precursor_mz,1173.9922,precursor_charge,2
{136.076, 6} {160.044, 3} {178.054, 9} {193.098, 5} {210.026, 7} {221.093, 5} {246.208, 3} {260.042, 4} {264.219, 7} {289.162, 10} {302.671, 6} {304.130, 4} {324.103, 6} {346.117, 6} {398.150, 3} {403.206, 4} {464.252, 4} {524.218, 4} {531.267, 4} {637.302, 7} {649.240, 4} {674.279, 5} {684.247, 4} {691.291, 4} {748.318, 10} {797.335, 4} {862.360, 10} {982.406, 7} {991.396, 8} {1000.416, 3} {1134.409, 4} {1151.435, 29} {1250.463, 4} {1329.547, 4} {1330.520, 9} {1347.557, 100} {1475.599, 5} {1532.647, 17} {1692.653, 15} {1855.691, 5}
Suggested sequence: GYIGTYC[Carbamidomethyl]GQPVC[Carbamidomethyl]ENGC[Carbamidomethyl]QNGGR - near certain
Modified residues: carbamidomethylation on C7, carbamidomethylation on C12 and carbamidomethylation on C16
Chemical formula: C94H143N31O34S3
Monoisotopic mass: 2345.9576 Da
Explained intensity: 81%
Order not shown by the fragments: G1-Y2, I3-T5, P10-V11, G19-R21
Matched peaks:
1347.557 y12
1151.435 y10
1532.647 y14
1692.653 y15
748.318 y7
289.162 y3
862.360 y8
1330.520 y12-NH3
991.396 y9
637.302 b6-H2O
982.406 b9-H2O
136.076 imm Y
324.103 int YC[Carbamidomethyl]
346.117 int C[Carbamidomethyl]GQ
1475.599 y13
1855.691 y16
221.093 b2
674.279 y12(2+)
193.098 a2
1134.409 y10-NH3
403.206 y4
1329.547 y12-H2O
797.335 b7-H2O
691.291 y6
531.267 y5
1000.416 b9

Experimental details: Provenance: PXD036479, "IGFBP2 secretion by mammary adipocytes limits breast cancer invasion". Organism of origin: Homo sapiens. The proteins underwent trypsin digestion. Spectra were recorded on Q Exactive HF using HCD fragmentation.